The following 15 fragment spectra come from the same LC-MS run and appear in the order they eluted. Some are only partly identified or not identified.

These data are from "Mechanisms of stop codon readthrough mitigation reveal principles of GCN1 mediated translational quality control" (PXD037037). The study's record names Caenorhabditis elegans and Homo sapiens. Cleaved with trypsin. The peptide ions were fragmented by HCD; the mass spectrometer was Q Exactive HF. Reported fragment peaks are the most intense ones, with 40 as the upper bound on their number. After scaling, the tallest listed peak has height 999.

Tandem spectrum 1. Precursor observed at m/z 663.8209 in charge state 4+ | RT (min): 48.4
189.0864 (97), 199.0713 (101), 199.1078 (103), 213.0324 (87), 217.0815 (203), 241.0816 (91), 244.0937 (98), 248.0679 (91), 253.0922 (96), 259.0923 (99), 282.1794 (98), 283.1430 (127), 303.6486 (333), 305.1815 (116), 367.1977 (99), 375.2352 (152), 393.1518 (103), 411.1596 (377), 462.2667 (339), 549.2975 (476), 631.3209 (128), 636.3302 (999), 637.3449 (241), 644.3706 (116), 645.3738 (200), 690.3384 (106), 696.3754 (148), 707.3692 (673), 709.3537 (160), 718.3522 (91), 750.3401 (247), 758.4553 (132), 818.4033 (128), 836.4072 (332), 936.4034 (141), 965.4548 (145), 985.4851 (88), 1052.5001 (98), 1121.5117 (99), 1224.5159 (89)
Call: TDH[Carbamidomethyl]PEIGEGKPTPALSEEASSSSIR (toss-up, 55%) or [Carbamidomethyl]-TDHPEIGEGKPTPALSEEASSSSIR (long shot, 20%) or anything else (long shot, 25%)
The site of the modification is ambiguous.
Ions assigned (first sequence):
636.3302 y6
707.3692 y7
549.2975 y5
411.1596 b3
462.2667 y4
836.4072 y8
750.3401 b6
217.0815 b2
709.3537 y14-17^2
375.2352 y3
965.4548 y9
936.4034 b8
818.4033 y8-18
690.3384 y7-17
199.1078 internal PT
393.1518 b3-18
199.0713 b2-18
259.0923 internal EE
367.1977 internal PTPA
1121.5117 b10
282.1794 internal PAL
244.0937 internal GEG
189.0864 a2
241.0816 internal EE-18

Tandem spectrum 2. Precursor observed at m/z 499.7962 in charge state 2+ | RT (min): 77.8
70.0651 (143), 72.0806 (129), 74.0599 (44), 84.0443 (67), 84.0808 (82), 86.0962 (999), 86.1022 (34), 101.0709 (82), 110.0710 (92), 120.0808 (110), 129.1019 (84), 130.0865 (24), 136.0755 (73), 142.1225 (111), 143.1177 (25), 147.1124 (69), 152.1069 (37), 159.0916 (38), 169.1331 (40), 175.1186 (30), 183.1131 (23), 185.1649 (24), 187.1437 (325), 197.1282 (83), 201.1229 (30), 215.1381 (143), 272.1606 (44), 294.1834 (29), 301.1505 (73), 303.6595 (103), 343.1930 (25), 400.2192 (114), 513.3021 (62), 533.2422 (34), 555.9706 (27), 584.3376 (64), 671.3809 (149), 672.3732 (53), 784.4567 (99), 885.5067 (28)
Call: LTLSALVD[Dehydrated]GK (very likely, 85%) or anything else (long shot, 15%)
Ions assigned:
86.0962 imm L/I
187.1437 a2
671.3809 y7
215.1381 b2
72.0806 imm V
400.2192 y4
784.4567 y8
129.1019 y1-18
197.1282 b2-18
84.0808 imm K-17
301.1505 y3
147.1124 y1
584.3376 y6
513.3021 y5
74.0599 imm T
272.1606 internal LSA
201.1229 internal LS
885.5067 y9
130.0865 y1-17
183.1131 internal LS-18

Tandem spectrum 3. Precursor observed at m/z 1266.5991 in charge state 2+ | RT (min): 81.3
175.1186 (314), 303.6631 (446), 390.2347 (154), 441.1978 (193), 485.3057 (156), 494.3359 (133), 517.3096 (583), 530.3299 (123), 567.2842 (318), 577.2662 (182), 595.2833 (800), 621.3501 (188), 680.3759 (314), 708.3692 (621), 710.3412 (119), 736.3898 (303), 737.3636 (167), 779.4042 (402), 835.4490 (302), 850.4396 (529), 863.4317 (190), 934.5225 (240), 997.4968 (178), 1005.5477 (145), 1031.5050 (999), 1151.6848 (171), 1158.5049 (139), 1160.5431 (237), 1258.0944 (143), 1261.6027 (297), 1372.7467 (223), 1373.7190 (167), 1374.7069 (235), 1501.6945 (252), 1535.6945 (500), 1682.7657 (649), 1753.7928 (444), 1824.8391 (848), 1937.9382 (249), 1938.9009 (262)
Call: unknown

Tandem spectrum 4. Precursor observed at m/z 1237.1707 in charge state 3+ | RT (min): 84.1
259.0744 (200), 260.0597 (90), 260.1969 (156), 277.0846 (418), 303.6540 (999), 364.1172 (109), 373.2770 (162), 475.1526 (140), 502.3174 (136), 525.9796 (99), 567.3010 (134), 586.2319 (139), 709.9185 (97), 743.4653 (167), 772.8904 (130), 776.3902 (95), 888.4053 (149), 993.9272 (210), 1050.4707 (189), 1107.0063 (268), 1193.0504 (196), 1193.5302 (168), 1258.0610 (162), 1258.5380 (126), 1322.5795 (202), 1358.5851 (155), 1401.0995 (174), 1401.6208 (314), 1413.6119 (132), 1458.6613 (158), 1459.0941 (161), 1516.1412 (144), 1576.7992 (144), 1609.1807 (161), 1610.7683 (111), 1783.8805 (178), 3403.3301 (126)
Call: M[Oxidation]ESEGGADDSAEEGDLLDDDDN[Ammonia-loss]EDRGDDQLELIK (long shot, 25%) or anything else (likely, 75%)
Ions assigned:
277.0846 b2
1401.6208 y25^2
1322.5795 y23^2
259.0744 b2-18
1193.5302 y21^2
743.4653 y6
1258.0610 y22^2
373.2770 y3
1459.0941 y26^2
1609.1807 y30^2
260.1969 y2
475.1526 b4-18
502.3174 y4
364.1172 b3

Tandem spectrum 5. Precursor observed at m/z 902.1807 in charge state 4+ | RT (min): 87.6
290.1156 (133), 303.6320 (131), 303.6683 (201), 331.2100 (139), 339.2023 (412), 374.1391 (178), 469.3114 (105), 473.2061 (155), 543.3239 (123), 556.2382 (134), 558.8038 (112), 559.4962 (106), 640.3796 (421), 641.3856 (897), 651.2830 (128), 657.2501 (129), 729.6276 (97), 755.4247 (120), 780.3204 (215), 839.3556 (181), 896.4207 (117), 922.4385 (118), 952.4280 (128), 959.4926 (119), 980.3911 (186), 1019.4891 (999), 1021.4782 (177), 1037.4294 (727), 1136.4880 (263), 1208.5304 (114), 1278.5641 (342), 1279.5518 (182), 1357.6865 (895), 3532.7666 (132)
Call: HQQEQEAEGVAAPADPEM[Oxidation]VTLPLQPSSTMGQVGR via the M+1 peak (very likely, 90%)
Ions assigned:
1019.4891 y10
1357.6865 y13
1037.4294 b9
339.2023 internal PLQ
1278.5641 b12
1136.4880 b10
780.3204 b6
980.3911 b8
374.1391 internal PEM[Oxidation]
473.2061 internal PEM[Oxidation]V
331.2100 y3
290.1156 internal TMG
657.2501 internal PADPEM[Oxidation]
651.2830 b5
922.4385 y9

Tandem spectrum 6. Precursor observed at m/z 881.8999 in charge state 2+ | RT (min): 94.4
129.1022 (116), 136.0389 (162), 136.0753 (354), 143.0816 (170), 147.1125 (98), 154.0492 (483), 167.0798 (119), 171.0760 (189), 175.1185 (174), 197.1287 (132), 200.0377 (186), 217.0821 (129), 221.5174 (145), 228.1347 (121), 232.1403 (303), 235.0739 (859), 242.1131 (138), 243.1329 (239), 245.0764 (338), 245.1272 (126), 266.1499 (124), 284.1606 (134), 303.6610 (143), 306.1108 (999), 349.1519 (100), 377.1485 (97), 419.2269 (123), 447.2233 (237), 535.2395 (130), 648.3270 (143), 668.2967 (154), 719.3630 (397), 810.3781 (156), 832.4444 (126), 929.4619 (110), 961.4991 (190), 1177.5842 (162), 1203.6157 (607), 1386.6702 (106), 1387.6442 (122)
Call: SM[Oxidation]AASGN[Deamidated]LGHTPFVDEL (toss-up, 60%) or anything else (toss-up, 40%)
Ions assigned:
306.1108 b3
235.0739 b2
719.3630 y6
243.1329 y2-18
171.0760 b2-64
242.1131 b3-64
1387.6442 b14
1386.6702 y13
349.1519 a4
377.1485 b4

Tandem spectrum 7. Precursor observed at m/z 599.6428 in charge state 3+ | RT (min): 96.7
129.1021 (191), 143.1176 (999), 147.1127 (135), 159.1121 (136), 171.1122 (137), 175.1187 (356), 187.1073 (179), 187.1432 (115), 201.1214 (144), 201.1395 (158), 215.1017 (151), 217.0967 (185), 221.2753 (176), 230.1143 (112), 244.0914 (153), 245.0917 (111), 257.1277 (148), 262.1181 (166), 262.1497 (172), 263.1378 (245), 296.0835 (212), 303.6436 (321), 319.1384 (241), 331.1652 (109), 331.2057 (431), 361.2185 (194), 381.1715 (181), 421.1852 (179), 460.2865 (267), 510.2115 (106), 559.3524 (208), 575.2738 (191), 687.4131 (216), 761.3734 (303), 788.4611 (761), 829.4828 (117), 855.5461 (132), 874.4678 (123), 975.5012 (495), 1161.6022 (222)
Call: GIFNGFSVTLK[Carboxymethyl]EDGVR (likely, 75%) or anything else (long shot, 25%)
Ions assigned:
143.1176 a2
975.5012 y8
331.2057 y3
175.1187 y1
761.3734 y6
319.1384 internal FNG
1161.6022 y10
575.2738 y5
171.1122 b2
874.4678 y7

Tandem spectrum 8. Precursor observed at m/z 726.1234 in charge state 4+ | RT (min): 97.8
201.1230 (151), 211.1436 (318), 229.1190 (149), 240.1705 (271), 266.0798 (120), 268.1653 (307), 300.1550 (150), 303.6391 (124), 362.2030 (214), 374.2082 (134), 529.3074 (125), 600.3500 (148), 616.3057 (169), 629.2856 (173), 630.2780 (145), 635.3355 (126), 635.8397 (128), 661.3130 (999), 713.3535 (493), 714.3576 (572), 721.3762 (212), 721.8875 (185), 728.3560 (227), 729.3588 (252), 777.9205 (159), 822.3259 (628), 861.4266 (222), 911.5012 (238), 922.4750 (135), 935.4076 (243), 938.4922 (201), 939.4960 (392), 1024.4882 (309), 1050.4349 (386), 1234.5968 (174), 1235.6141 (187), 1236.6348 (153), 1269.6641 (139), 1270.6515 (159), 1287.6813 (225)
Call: QVASHVGLHSASIPGILALDLC[Carbamidomethyl]PSDTN[Deamidated]K (toss-up, 50%) or anything else (toss-up, 50%)
Ions assigned:
822.3259 y7
1050.4349 y9
268.1653 internal IPG
935.4076 y8
1287.6813 b13
721.3762 b15^2
1270.6515 b13-17
777.9205 b16^2
300.1550 internal ALD
1269.6641 b13-18
635.8397 b13-18^2 13C
635.3355 b13-18^2

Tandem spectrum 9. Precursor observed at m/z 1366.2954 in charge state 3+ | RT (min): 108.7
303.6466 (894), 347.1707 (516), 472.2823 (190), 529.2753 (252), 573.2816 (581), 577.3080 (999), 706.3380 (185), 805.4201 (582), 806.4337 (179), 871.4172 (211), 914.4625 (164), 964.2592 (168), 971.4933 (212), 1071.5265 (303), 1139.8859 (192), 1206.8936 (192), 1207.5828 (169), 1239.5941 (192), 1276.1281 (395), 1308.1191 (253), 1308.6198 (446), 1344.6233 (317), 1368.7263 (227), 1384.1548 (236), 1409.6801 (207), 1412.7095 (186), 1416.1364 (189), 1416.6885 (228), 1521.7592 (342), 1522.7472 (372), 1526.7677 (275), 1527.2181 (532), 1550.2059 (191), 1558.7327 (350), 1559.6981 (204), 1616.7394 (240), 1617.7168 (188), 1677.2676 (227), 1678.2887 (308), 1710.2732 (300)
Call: AQFMSLWDGLDTDHSC[Carbamidomethyl]QVIVM[Oxidation]GATNRPQDLDSAIMR via the M+2 peak (toss-up, 60%) or anything else (toss-up, 40%)
Ions assigned:
577.3080 y5
805.4201 y7
573.2816 y10^2
347.1707 b3
1308.6198 y23^2 13C
1276.1281 y23-64^2
1558.7327 y28^2
1308.1191 y23^2
1239.5941 y22^2
1550.2059 y28-17^2
1617.7168 b14

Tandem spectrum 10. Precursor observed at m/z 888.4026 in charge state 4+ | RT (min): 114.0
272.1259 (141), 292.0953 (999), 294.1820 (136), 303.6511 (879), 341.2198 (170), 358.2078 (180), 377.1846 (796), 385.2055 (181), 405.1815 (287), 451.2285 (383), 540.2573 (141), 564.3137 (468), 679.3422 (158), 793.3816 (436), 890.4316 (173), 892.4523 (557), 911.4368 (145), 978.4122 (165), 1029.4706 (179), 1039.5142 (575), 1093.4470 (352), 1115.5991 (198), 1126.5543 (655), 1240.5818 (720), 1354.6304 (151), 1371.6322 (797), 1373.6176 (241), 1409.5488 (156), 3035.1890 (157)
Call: DALRDEYDDLSDLNAVQM[Oxidation]ESVREWEMQFK via the M+2 peak (long shot, 35%) or DALRDEYDDLSDLNAVQMESVREWEM[Oxidation]QFK via the M+2 peak (long shot, 20%) or anything else (toss-up, 45%)
The site of the modification is ambiguous.
Ions assigned (first sequence):
1093.4470 b9
978.4122 b8
294.1820 y2

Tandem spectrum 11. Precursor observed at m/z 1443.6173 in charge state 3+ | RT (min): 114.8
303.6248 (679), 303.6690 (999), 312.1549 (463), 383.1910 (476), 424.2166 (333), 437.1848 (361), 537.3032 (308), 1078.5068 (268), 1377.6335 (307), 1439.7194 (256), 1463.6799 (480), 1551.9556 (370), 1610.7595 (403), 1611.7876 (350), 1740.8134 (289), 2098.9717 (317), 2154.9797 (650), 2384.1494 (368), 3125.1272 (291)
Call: C[Carbamidomethyl]IYC[Carbamidomethyl]GFC[Carbamidomethyl]QEAC[Carbamidomethyl]PVDAIVEGPN[Deamidated]FEFSTETHEELLYNK via the M+1 peak (toss-up, 40%) or C[Carbamidomethyl]IYC[Carbamidomethyl]GFC[Carbamidomethyl]QEAC[Carbamidomethyl]PVDAIVEGPNFEFSTETHEELLYNK via the M+2 peak (long shot, 10%) or C[Carbamidomethyl]IYC[Carbamidomethyl]GFC[Carbamidomethyl]Q[Deamidated]EAC[Carbamidomethyl]PVDAIVEGPNFEFSTETHEELLYNK via the M+1 peak (long shot, 10%) or anything else (toss-up, 40%)
The extra dalton could be deamidation or an isotope peak.
Ions assigned (first sequence):
1463.6799 y12
383.1910 internal PVDA
312.1549 internal PVD
1610.7595 y13
437.1848 b3
424.2166 y3
2098.9717 y17
537.3032 y4
1078.5068 y18^2

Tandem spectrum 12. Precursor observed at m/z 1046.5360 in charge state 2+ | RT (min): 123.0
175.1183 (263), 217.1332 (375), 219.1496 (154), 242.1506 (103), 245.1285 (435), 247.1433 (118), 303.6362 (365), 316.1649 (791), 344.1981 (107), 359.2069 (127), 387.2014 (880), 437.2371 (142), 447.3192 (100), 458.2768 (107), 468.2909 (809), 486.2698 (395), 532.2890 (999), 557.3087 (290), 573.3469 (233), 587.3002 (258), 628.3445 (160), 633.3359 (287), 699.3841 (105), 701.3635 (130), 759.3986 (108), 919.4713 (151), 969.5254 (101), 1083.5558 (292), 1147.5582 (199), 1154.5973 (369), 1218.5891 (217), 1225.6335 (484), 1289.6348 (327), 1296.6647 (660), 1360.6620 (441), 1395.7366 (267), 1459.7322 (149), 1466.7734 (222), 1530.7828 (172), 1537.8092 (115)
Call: FVPFAAVAAANC[Carbamidomethyl]IN[Deamidated]IPLM[Oxidation]R (toss-up, 55%) or FVPFAAVAAAN[Deamidated]C[Carbamidomethyl]INIPLM[Oxidation]R (toss-up, 40%)
The site of the modification is ambiguous.
Ions assigned (first sequence):
532.2890 y4
387.2014 internal PFAA
468.2909 y4-64
316.1649 internal PFA
1296.6647 y12-64
1225.6335 y11-64
1360.6620 y12
486.2698 internal PFAAV
1154.5973 y10-64
1289.6348 y11
1083.5558 y9-64
557.3087 internal PFAAVA
633.3359 b6
1395.7366 y13-64
175.1183 y1
1466.7734 y14-64
1218.5891 y10
1147.5582 y9
1530.7828 y14
628.3445 y5-17
219.1496 a2
1459.7322 y13
247.1433 b2
1537.8092 y15-64
344.1981 b3
242.1506 internal AAV

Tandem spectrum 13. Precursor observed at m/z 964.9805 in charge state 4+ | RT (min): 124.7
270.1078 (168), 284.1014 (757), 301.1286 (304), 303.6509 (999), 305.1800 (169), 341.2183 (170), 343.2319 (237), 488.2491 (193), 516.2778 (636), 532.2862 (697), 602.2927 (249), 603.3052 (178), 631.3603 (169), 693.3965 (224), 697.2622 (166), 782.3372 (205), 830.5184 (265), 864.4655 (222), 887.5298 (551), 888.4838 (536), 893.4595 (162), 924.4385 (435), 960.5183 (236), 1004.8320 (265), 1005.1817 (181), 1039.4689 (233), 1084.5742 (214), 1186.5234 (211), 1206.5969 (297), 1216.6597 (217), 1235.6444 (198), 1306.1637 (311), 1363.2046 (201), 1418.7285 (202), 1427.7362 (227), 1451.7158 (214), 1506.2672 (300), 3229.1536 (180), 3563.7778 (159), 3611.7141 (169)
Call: WNTDNTLGTEITVEDQLARGLKLTFDSSFSPNTGK via the M+1 peak (likely, 80%) or WNTDNTLGTEITVEDQ[Deamidated]LARGLKLTFDSSFSPNTGK (long shot, 5%) or anything else (long shot, 15%)
The extra dalton could be deamidation or an isotope peak.
Ions assigned (first sequence):
284.1014 b2-17
516.2778 y5
924.4385 y9
1306.1637 y24^2
301.1286 b2
1506.2672 y28^2
343.2319 internal KLT
1039.4689 y10
1186.5234 y11
1418.7285 y26-17^2
603.3052 y6
305.1800 y3

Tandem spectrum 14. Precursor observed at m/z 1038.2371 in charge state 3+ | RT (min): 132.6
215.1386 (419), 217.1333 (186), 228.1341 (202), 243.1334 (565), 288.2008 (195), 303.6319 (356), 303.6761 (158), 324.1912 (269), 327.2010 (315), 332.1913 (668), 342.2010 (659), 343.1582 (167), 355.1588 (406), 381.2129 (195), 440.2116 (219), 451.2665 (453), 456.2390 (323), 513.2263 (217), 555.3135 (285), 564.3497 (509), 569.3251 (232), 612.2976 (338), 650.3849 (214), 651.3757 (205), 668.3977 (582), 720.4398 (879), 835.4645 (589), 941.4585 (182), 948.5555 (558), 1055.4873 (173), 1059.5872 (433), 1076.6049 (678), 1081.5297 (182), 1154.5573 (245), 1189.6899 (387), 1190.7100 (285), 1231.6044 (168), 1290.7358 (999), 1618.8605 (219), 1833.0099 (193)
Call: EIVINVPEQSAVTLDNVTLQIDGVLYLR via the M+1 peak (near certain, 98%)
Ions assigned:
1290.7358 y11
720.4398 y6
1076.6049 y9
342.2010 b3
835.4645 y7
668.3977 b6
243.1334 b2
948.5555 y8
564.3497 y4
451.2665 y3
1059.5872 y9-17
215.1386 a2
355.1588 internal PEQ
1189.6899 y10
612.2976 internal PEQSAV
327.2010 internal VIN
324.1912 b3-18
569.3251 b5
440.2116 internal NVPE
1618.8605 y14
513.2263 internal PEQSA
650.3849 b6-18
651.3757 b6-17
228.1341 internal IN
288.2008 y2
1833.0099 y16
343.1582 internal LDN

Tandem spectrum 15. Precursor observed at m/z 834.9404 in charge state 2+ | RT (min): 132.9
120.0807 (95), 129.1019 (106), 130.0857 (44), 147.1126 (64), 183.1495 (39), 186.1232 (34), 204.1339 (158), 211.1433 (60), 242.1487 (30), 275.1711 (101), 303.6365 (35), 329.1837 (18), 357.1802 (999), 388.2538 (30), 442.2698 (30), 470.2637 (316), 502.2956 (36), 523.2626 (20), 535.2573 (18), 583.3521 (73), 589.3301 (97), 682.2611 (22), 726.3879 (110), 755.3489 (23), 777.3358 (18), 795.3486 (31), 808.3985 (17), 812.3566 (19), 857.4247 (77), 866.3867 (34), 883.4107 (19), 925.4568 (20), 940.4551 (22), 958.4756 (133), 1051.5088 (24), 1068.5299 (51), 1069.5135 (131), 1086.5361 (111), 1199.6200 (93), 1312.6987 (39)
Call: LFP[Oxidation]LIQ[Ammonia-loss]TMHSNLAGK (likely, 75%) or anything else (long shot, 25%)
Ions assigned:
204.1339 y2
958.4756 y9
1069.5135 y10
726.3879 y7
129.1019 y1-18
275.1711 y3
589.3301 y6
120.0807 imm F
857.4247 y8
147.1126 y1
130.0857 y1-17
502.2956 y5
186.1232 y2-18
242.1487 internal LAG
388.2538 y4
535.2573 y10^2